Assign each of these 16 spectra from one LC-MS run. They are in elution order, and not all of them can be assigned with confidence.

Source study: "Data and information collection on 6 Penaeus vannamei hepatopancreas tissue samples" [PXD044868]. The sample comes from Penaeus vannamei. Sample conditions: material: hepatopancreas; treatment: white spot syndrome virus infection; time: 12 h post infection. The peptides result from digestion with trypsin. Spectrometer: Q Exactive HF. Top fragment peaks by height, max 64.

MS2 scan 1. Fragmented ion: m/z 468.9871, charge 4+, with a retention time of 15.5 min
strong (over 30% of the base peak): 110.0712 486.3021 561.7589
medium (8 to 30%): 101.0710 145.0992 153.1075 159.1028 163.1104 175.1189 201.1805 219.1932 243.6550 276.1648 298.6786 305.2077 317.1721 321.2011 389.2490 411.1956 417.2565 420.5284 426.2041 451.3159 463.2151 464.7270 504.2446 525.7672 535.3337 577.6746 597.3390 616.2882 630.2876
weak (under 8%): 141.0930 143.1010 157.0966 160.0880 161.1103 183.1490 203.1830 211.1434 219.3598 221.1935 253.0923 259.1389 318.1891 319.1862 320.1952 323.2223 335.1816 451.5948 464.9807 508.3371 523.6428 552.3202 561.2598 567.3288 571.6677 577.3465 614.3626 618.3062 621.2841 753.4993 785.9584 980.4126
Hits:
  [iTRAQ8plex]-SSRPC[Carbamidomethyl]DDHQPLTR (firm)
PTMs: an iTRAQ 8-plex tag on the N-terminus and carbamidomethylation on C5 | Molecular formula: C69[13C]7H125N26[15N]O26S | Taxon: Penaeus vannamei | Specificity: one end was not made by the enzyme
What each peak is: Imm-Q = 101.0710 | Imm-H = 110.0712 | y1 = 175.1189 | internal PL-CO = 183.1490 | internal PL = 211.1434 | y4^2 = 243.6550 | internal DH = 253.0923 | y2-NH3 = 259.1389 | y2 = 276.1648 | y5-H2O^2 = 298.6786 | b3^2 = 318.1891 | y3 = 389.2490 | b8^3 = 420.5284 | b9^3 = 463.2151 | precursor-NH3^4 = 464.7270 | precursor-NH3^4 isotope = 464.9807 | y4 = 486.3021 | b6^2 = 504.2446 | b7^2 = 561.7589 | y5-NH3 = 597.3390 | y5 = 614.3626 | b8-H2O^2 = 621.2841 | b8^2 = 630.2876

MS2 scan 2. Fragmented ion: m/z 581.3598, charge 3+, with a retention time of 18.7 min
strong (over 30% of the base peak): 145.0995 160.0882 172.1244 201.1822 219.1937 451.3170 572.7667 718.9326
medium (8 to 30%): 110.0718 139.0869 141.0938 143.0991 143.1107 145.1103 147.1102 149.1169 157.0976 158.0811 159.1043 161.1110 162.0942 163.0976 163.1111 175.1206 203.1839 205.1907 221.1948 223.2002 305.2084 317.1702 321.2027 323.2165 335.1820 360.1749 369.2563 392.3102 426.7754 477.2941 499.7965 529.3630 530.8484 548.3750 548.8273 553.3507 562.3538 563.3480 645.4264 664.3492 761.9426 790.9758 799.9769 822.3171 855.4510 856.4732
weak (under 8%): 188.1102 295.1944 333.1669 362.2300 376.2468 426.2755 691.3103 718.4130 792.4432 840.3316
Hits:
  [iTRAQ8plex]-TEEK[iTRAQ8plex]PPK[iTRAQ8plex] selected as M+1 (speculative)
What each peak is: y3^2 = 323.2165 | y1 = 451.3170 | y4-NH3^2 = 530.8484 | y2 = 548.3750 | b4^2 = 548.8273 | y3 = 645.4264 | b3 = 664.3492

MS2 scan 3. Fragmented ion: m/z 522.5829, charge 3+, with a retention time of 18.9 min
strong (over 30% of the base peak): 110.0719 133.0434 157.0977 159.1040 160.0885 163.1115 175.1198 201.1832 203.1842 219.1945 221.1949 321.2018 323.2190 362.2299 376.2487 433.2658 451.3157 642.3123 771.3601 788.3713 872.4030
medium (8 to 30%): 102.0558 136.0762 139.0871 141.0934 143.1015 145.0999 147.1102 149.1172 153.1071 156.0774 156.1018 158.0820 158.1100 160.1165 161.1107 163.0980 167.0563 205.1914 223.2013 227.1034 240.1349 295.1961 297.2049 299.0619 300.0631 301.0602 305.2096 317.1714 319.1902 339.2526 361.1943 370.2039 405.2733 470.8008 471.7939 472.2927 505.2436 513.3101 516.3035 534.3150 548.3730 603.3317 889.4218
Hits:
  [iTRAQ8plex]-GATC[Carbamidomethyl]TEGSHWR (firm)
PTMs: an iTRAQ 8-plex tag on the N-terminus and carbamidomethylation on C4 | Molecular formula: C58[13C]7H100N21[15N]O21S | Specificity: one end was not made by the enzyme
What each peak is: Imm-E = 102.0558 | Imm-H = 110.0719 | Imm-C(cam) = 133.0434 | y1 = 175.1198 | intact tag = 305.2096 | y2 = 361.1943 | b1 = 362.2299 | a2 = 405.2733 | b2 = 433.2658 | b3-H2O = 516.3035 | b3 = 534.3150 | y5 = 642.3123 | y6 = 771.3601 | y7 = 872.4030

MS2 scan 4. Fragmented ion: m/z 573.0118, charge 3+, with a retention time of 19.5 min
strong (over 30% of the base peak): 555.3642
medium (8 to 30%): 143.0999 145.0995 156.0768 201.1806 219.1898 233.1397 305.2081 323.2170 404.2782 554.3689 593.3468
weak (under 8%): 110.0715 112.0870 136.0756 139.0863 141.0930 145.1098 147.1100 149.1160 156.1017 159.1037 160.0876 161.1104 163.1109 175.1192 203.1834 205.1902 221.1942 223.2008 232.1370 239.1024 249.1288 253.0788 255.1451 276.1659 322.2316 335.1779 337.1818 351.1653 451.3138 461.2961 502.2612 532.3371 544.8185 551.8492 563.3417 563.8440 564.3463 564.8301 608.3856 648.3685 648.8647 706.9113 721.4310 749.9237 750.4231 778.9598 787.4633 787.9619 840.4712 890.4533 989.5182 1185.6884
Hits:
  [iTRAQ8plex]-VQPGPK[iTRAQ8plex]PETR (fair)
What each peak is: Imm-R-NH3 = 112.0870 | y1 = 175.1192 | y2 = 276.1659 | b1 = 404.2782 | y4 = 502.2612 | b2 = 532.3371 | y7^2 = 544.8185 | y8^2 = 593.3468 | b6^2 = 608.3856 | y9-H2O^2 = 648.3685 | y9-NH3^2 = 648.8647 | b8^2 = 721.4310 | y8 = 1185.6884

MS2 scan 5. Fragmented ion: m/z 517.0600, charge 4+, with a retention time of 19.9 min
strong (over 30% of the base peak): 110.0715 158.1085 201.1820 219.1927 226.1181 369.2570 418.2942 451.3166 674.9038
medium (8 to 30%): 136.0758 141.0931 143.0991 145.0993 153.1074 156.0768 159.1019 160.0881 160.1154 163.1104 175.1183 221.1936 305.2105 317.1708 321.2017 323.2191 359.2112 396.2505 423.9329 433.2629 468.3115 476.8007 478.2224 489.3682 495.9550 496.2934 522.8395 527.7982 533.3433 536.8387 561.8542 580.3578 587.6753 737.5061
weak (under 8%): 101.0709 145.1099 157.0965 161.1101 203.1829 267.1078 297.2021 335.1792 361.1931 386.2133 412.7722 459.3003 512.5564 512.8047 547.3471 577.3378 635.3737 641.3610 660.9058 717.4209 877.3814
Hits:
  [iTRAQ8plex]-K[iTRAQ8plex]SQLGPEHEK[iTRAQ8plex] (firm)
PTMs: an iTRAQ 8-plex tag on the N-terminus, an iTRAQ 8-plex tag on K1 and an iTRAQ 8-plex tag on K10 | Molecular formula: C70[13C]21H153N24[15N]3O26 | Taxon: Penaeus vannamei | Specificity: one end was not made by the enzyme
What each peak is: Imm-Q = 101.0709 | Imm-H = 110.0715 | intact tag = 305.2105 | y3^2 = 359.2112 | b1^2 = 369.2570 | b2^2 = 412.7722 | y1 = 451.3166 | b3^2 = 476.8007 | b8^3 = 495.9550 | b8^3 isotope = 496.2934 | precursor-H2O^4 = 512.5564 | precursor-NH3^4 = 512.8047 | b4^2 = 533.3433 | b5^2 = 561.8542 | y2 = 580.3578 | b7^2 = 674.9038 | y3 = 717.4209 | b1 = 737.5061

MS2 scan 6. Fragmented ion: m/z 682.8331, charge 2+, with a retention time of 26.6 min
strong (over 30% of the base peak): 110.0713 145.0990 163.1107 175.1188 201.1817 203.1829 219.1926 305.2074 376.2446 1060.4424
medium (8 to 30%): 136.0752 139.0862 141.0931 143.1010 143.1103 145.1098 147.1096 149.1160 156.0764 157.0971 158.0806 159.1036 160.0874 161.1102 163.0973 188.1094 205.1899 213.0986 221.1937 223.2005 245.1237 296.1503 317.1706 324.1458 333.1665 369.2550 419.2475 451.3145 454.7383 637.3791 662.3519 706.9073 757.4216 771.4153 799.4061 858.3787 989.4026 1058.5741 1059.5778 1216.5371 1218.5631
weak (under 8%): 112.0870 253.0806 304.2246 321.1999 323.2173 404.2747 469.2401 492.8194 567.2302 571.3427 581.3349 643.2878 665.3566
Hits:
  [iTRAQ8plex]-AMSQSYMSR (fair)
What each peak is: Imm-R-NH3 = 112.0870 | Imm-Y = 136.0752 | y1 = 175.1188 | y2-NH3 = 245.1237 | b1 = 376.2446 | y5 = 643.2878 | y7 = 858.3787 | y8 = 989.4026

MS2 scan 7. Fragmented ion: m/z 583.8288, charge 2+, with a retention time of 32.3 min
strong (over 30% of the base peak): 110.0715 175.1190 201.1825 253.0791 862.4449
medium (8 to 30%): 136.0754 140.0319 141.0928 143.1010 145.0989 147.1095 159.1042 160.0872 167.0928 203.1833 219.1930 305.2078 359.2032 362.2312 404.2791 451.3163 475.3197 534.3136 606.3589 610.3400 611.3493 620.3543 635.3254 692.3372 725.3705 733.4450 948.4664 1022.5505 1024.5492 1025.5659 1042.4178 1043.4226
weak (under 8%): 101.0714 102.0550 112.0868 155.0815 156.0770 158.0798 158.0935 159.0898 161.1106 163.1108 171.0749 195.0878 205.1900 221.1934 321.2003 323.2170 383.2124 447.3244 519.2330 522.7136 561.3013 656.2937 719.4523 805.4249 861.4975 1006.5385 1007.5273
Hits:
  [iTRAQ8plex]-GLMLSGER (fair)
What each peak is: Imm-E = 102.0550 | Imm-R-NH3 = 112.0868 | y1-NH3 = 158.0935 | y1 = 175.1190 | b1 = 362.2312 | a2 = 447.3244 | b2 = 475.3197 | y5 = 561.3013 | b3 = 606.3589 | y6 = 692.3372 | b4 = 719.4523 | y7 = 805.4249

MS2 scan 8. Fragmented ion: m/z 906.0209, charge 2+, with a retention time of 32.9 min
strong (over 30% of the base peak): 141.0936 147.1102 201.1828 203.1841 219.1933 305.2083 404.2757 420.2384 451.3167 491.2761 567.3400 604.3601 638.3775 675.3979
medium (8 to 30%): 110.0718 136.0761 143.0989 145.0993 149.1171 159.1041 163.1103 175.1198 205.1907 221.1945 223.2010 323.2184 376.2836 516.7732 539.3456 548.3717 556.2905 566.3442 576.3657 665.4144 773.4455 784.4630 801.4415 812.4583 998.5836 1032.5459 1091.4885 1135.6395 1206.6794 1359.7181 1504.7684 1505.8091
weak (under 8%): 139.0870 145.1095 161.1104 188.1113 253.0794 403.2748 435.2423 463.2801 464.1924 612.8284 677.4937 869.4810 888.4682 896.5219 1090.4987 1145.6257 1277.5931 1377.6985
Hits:
  [iTRAQ8plex]-DAIAHGYIVDK[iTRAQ8plex] selected as M+1 (firm)
PTMs: an iTRAQ 8-plex tag on the N-terminus and an iTRAQ 8-plex tag on K11 | Molecular formula: C68[13C]14H132N20[15N]2O23
What each peak is: Imm-H = 110.0718 | Imm-Y = 136.0761 | b1 = 420.2384 | b6^2 = 435.2423 | y1 = 451.3167 | a2 = 463.2801 | b2 = 491.2761 | b7^2 = 516.7732 | y2 = 566.3442 | a3 = 576.3657 | b3 = 604.3601 | y3 = 665.4144 | b4 = 675.3979 | a5 = 784.4630 | b5 = 812.4583 | b6 = 869.4810 | precursor-H2O^2 = 896.5219 | y6 = 998.5836 | b7 = 1032.5459 | y7 = 1135.6395 | b8 = 1145.6257 | y8 = 1206.6794 | b10 = 1359.7181

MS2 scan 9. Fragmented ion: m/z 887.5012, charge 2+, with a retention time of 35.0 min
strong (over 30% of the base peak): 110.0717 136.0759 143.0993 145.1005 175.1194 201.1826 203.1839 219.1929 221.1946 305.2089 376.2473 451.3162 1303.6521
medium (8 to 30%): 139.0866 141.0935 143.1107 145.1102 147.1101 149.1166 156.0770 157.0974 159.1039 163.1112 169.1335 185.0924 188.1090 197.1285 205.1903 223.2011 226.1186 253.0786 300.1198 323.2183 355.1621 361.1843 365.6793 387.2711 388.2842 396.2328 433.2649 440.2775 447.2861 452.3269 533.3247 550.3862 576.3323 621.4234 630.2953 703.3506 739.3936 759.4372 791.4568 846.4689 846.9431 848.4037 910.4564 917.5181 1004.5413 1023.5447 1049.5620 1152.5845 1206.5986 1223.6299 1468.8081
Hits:
  [iTRAQ8plex]-AAEYGNLEAVK[iTRAQ8plex] selected as M+1 (firm)
PTMs: an iTRAQ 8-plex tag on the N-terminus and an iTRAQ 8-plex tag on K11 | Molecular formula: C65[13C]14H129N19[15N]2O24 | Taxon: Penaeus vannamei
What each peak is: Imm-Y = 136.0759 | b1 = 376.2473 | b2 = 447.2861 | y1 = 451.3162 | y2 = 550.3862 | b3 = 576.3323 | y3 = 621.4234 | b4 = 739.3936 | b6 = 910.4564 | b7 = 1023.5447 | b8 = 1152.5845 | b9-NH3 = 1206.5986 | b9 = 1223.6299

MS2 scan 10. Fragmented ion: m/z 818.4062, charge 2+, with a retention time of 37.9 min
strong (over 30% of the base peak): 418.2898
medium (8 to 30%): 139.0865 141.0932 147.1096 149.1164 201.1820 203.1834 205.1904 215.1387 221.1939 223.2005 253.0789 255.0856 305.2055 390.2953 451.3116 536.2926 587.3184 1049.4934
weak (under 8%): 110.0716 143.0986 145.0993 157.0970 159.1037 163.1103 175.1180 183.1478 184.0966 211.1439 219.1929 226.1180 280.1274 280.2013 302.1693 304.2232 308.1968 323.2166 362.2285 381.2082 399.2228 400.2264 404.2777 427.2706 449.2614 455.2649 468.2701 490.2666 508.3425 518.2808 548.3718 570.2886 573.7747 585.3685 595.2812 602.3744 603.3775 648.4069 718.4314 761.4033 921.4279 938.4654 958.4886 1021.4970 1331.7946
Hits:
  [iTRAQ8plex]-GSSPQC[Carbamidomethyl]QPPLFN (good)
PTMs: an iTRAQ 8-plex tag on the N-terminus and carbamidomethylation on C6 | Molecular formula: C64[13C]7H110N19[15N]O22S | Taxon: Penaeus vannamei | Specificity: one end was not made by the enzyme
What each peak is: y2 = 280.1274 | b1 = 362.2285 | b2 = 449.2614 | y4 = 490.2666 | b3-H2O = 518.2808 | b3 = 536.2926 | y5-NH3 = 570.2886 | y5 = 587.3184 | b5 = 761.4033 | b6 = 921.4279 | a7 = 1021.4970 | b7 = 1049.4934

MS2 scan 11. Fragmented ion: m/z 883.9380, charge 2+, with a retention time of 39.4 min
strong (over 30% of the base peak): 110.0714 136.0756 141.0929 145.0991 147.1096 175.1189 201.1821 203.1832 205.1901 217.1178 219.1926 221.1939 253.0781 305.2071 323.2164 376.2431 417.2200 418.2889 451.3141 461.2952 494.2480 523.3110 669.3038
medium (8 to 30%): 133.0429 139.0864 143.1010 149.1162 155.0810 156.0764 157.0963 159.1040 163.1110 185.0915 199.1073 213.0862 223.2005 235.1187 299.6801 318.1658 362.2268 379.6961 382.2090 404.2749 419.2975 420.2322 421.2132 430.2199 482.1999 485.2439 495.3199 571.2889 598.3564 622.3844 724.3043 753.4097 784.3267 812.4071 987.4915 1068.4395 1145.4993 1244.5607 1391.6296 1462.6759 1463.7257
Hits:
  [iTRAQ8plex]-AFVFVDN[Deamidated]HDNQR (firm)
PTMs: an iTRAQ 8-plex tag on the N-terminus and deamidation on N7 | Molecular formula: C71[13C]7H115N22[15N]O24
What each peak is: Imm-H = 110.0714 | y1 = 175.1189 | b1 = 376.2431 | y3 = 417.2200 | a2 = 495.3199 | b2 = 523.3110 | b3 = 622.3844 | y5 = 669.3038 | y6 = 784.3267 | y9 = 1145.4993 | y10 = 1244.5607 | y11 = 1391.6296

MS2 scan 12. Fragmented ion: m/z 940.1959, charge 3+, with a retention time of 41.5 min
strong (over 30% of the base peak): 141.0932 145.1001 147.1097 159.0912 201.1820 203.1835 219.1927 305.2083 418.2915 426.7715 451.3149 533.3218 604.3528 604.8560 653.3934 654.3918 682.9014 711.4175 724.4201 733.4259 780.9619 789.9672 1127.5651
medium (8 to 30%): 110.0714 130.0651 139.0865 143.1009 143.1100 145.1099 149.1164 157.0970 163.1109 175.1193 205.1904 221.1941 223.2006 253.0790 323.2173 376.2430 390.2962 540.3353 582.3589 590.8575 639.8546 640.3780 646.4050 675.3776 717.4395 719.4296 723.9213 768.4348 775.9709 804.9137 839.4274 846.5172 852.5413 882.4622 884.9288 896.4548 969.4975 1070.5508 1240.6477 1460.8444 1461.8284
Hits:
  [iTRAQ8plex]-K[iTRAQ8plex]DLNEVGTIIGTSNDAMK[iTRAQ8plex] (firm)
PTMs: an iTRAQ 8-plex tag on the N-terminus, an iTRAQ 8-plex tag on K1 and an iTRAQ 8-plex tag on K18 | Molecular formula: C100[13C]21H208N31[15N]3O39S | Taxon: Penaeus vannamei | Specificity: one end was not made by the enzyme
What each peak is: internal VG = 157.0970 | b2^2 = 426.7715 | y1 = 451.3149 | b4^2 = 540.3353 | y2 = 582.3589 | b5^2 = 604.8560 | y3 = 653.3934 | b6^2 = 654.3918 | b7^2 = 682.9014 | b8-H2O^2 = 724.4201 | b8^2 = 733.4259 | b9-H2O^2 = 780.9619 | b9^2 = 789.9672 | b10^2 = 846.5172 | b2 = 852.5413 | y5 = 882.4622 | y6 = 969.4975 | y7 = 1070.5508 | y8 = 1127.5651 | y9 = 1240.6477

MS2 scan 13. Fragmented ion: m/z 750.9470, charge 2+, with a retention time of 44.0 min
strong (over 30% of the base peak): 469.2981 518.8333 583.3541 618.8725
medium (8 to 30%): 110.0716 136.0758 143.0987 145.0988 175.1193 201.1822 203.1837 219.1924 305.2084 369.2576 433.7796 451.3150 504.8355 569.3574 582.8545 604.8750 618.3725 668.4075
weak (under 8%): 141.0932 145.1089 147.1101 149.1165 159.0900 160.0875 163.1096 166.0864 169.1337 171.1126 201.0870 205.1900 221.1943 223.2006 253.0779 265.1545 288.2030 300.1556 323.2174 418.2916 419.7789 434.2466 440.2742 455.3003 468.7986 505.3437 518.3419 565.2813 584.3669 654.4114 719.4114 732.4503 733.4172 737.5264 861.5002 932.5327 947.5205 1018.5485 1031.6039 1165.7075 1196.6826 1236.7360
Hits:
  [iTRAQ8plex]-K[iTRAQ8plex]EAVEAVF (good)
PTMs: an iTRAQ 8-plex tag on the N-terminus and an iTRAQ 8-plex tag on K1 | Molecular formula: C55[13C]14H113N15[15N]2O19 | Taxon: Penaeus vannamei | Specificity: one end was not made by the enzyme
What each peak is: y1 = 166.0864 | y2 = 265.1545 | internal EAV = 300.1556 | b4^2 = 518.8333 | b5^2 = 583.3541 | b6^2 = 618.8725 | b7^2 = 668.4075 | b5 = 1165.7075 | b6 = 1236.7360

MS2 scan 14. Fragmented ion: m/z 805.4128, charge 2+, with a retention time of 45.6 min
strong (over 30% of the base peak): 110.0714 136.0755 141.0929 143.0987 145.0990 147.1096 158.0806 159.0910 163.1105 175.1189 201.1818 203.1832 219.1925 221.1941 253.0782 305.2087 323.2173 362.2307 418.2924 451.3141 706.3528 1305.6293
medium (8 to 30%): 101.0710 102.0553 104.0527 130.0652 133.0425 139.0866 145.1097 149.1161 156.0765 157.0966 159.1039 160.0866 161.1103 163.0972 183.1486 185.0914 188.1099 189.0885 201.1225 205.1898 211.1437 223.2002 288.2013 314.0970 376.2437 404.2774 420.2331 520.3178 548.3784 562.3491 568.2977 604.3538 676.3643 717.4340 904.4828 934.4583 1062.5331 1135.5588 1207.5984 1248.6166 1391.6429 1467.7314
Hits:
  [iTRAQ8plex]-GWQLDTGMLER (firm)
PTMs: an iTRAQ 8-plex tag on the N-terminus | Molecular formula: C63[13C]7H112N19[15N]O21S | Taxon: Penaeus vannamei | Specificity: one end was not made by the enzyme
What each peak is: Imm-Q = 101.0710 | Imm-E = 102.0553 | Imm-M = 104.0527 | Imm-W = 159.0910 | y1 = 175.1189 | intact tag = 305.2087 | b1 = 362.2307 | a2 = 520.3178 | b3 = 676.3643 | y6 = 706.3528 | b5 = 904.4828 | y8 = 934.4583 | b7 = 1062.5331 | y10 = 1248.6166

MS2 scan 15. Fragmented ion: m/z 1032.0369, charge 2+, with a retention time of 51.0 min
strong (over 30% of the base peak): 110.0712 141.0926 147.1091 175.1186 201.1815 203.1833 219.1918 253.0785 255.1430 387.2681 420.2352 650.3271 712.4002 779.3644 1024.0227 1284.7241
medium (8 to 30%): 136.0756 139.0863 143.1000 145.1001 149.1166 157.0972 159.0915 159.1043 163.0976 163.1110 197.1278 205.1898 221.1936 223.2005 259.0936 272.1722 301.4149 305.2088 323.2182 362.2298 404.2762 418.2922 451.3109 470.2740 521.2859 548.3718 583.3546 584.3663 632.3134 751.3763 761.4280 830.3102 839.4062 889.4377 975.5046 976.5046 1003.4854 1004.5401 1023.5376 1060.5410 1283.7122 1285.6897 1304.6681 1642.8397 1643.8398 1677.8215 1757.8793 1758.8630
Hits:
  [iTRAQ8plex]-DTEEPVFLDELPTPR selected as M+1 (firm)
PTMs: an iTRAQ 8-plex tag on the N-terminus | Molecular formula: C85[13C]7H144N21[15N]O31 | Taxon: Penaeus vannamei
What each peak is: y1 = 175.1186 | y2-NH3 = 255.1430 | y2 = 272.1722 | b1 = 420.2352 | y4 = 470.2740 | b2 = 521.2859 | y5 = 583.3546 | b3-H2O = 632.3134 | b3 = 650.3271 | y6 = 712.4002 | a4 = 751.3763 | b4 = 779.3644 | b6 = 975.5046 | b6 isotope = 976.5046 | y11 = 1283.7122 | y11 isotope = 1284.7241 | y14 = 1642.8397 | y14 isotope = 1643.8398

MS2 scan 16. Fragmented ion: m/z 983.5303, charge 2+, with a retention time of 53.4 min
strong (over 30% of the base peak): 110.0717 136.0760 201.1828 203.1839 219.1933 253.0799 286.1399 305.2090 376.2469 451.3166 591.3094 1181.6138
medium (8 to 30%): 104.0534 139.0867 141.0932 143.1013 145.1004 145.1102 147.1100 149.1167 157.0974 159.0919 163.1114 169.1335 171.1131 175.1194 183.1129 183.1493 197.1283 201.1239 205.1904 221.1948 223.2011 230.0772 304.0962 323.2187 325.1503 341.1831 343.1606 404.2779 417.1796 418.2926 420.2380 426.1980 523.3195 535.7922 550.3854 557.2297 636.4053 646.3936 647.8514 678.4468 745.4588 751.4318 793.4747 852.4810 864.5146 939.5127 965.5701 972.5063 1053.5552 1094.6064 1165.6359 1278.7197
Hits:
  LDGMLSALAETADQVK[iTRAQ8plex] (firm)
PTMs: an iTRAQ 8-plex tag on K16 | Molecular formula: C77[13C]7H144N21[15N]O29S | Taxon: Penaeus vannamei
What each peak is: Imm-M = 104.0534 | a2 = 201.1239 | b3 = 286.1399 | internal DGM = 304.0962 | internal DQV = 343.1606 | b4 = 417.1796 | y1 = 451.3166 | y2 = 550.3854 | y3 = 678.4468 | y4 = 793.4747 | y5 = 864.5146 | y6 = 965.5701 | y7 = 1094.6064 | y8 = 1165.6359 | y9 = 1278.7197